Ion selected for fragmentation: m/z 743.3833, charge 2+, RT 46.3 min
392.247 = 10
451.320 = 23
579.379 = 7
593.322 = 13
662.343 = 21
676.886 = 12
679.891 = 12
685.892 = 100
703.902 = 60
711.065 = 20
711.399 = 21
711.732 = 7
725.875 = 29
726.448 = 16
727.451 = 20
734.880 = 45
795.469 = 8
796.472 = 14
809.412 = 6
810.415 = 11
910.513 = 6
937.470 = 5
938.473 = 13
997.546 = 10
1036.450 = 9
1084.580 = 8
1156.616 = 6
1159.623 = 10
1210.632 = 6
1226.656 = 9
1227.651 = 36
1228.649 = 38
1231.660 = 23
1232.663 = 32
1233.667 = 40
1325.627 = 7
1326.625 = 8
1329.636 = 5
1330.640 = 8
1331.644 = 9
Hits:
1. (tmtpro)-SSNS(ph)FQK(tmtpro)	confident
Chemical formula: C49[13C]14H103N12[15N]4O22P
Calculated monoisotopic mass: 1484.7522 Da
Error: -0.1 ppm
Matched intensity: 15%
Taxon: Plasmodium falciparum
Precursor neutral mass: 1484.752 Da
Stretches of unproven order: S2-N3
Matched peaks: 451.32 y1; 579.38 y2; 726.45 y3; 392.25 b1; 593.32 b3; 795.47 y4-98; 662.34 b4-98; 809.41 b5-98; 937.47 b6-98

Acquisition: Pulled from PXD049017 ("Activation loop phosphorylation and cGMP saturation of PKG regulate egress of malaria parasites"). The sample was taken from Plasmodium falciparum 3D7. Recorded for this sample: strain: 3D7; material: schizonts; treatment: compound 2 for 2 h then washout for 15 min; extract: phosphopeptides (SMOAC TiO2 and Fe-NTA), high pH reversed-phase fraction; tmt mix: PKG-GFP control, pkg T695A and pkg T695E lines (rapamycin treated), 3 biological x 2 technical replicates; fraction: 4. Proteins were proteolysed with trypsin. Tandem mass spectra were obtained on Orbitrap Eclipse by means of CID fragmentation.